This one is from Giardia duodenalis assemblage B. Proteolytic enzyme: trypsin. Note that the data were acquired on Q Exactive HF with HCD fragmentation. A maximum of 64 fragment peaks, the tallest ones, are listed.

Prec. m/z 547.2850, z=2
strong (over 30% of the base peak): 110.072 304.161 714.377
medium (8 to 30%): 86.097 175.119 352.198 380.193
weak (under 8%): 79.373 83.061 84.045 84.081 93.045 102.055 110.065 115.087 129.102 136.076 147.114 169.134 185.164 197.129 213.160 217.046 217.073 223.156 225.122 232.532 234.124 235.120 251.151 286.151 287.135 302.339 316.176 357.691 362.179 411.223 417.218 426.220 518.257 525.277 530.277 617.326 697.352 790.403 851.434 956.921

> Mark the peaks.
84.045 = E-18 immonium | 86.097 = L/I immonium | 102.055 = a1 | 110.072 = H immonium | 169.134 = int(PV-28) | 175.119 = y1 | 197.129 = int(PV) | 223.156 = int(LH-28) | 225.122 = b2-18 | 235.120 = int(HP) | 251.151 = int(LH) | 286.151 = y2-18 | 287.135 = y2-17 | 304.161 = y2 | 352.198 = a3 | 357.691 = y6^2+ | 362.179 = b3-18 | 380.193 = b3 | 411.223 = int(PVVD) | 417.218 = y7-18^2+ | 426.220 = y7^2+ | 518.257 = y4 | 617.326 = y5 | 697.352 = y6-17 | 714.377 = y6 | 790.403 = b7 | 851.434 = y7

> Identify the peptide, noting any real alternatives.
(ac)-SLHPVVDER
Estimated probability: 99%